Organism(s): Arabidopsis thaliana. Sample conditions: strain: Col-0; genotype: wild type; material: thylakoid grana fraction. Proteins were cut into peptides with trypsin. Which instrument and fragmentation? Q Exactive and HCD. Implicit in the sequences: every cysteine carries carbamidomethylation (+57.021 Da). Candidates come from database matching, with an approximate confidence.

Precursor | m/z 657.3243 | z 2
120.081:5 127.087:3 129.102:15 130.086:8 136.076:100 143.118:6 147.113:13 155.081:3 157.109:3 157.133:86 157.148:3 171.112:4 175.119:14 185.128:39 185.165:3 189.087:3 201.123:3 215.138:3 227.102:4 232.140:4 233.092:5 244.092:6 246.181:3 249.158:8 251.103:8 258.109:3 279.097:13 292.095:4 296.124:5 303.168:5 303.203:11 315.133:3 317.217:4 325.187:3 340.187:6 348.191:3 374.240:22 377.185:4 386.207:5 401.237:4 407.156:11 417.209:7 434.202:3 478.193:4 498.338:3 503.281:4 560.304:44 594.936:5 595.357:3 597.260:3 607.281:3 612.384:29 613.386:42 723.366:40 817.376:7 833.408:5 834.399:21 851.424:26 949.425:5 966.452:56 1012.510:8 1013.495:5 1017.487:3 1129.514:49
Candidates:
  ALYDQYGEAGVK - 99%
Mods: none
Chemical formula: C59H88N14O20
Theoretical neutral mass: 1312.6299 Da
Precursor error: +3.1 ppm
Intensity explained: 72%
Precursor neutral mass: 1312.634 Da
Identified fragments: {"136.076": "Imm-Y", "157.133": "a2", "966.452": "y9", "1129.514": "y10", "560.304": "y6", "723.366": "y7", "185.128": "b2", "851.424": "y8", "374.240": "y4", "834.399": "y8-NH3", "129.102": "y1-H2O", "147.113": "y1", "279.097": "internal YD", "303.203": "y3", "407.156": "internal YDQ", "251.103": "internal YD-CO", "130.086": "y1-NH3", "417.209": "y8-H2O²⁺", "244.092": "internal DQ", "949.425": "y9-NH3", "833.408": "y8-H2O", "503.281": "y5", "478.193": "internal QYGE", "348.191": "b3", "258.109": "internal GEA", "246.181": "y2"}